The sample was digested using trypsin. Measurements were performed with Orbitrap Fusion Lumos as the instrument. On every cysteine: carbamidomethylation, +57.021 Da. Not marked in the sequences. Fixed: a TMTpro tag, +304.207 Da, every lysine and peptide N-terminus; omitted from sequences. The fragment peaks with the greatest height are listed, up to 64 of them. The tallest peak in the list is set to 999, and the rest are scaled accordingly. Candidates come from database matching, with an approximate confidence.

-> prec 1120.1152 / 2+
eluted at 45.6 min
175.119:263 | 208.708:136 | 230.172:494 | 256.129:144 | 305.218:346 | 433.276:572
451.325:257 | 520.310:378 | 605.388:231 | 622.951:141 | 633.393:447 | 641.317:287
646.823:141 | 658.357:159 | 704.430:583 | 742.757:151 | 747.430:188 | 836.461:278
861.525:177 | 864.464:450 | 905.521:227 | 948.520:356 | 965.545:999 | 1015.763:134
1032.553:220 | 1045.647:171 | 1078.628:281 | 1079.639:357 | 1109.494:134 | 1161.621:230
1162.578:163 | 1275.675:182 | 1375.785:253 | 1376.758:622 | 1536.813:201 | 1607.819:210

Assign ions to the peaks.
175.119: y(1) +R; 658.357: y(6); 965.545: y(9) +PPL; 1078.628: y(10) +L; 433.276: b(1) +Q; 520.310: b(2) +S; 633.393: b(3) +L; 704.430: b(4) +A; 864.464: b(5) +C; 1032.553: b(7) +PA; 948.520: y(9)-NH3; 836.461: a(5); 305.218: tag ion; 1079.639: y(10) M+1

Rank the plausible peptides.
QSLACPAELPPLPSGLER [confident]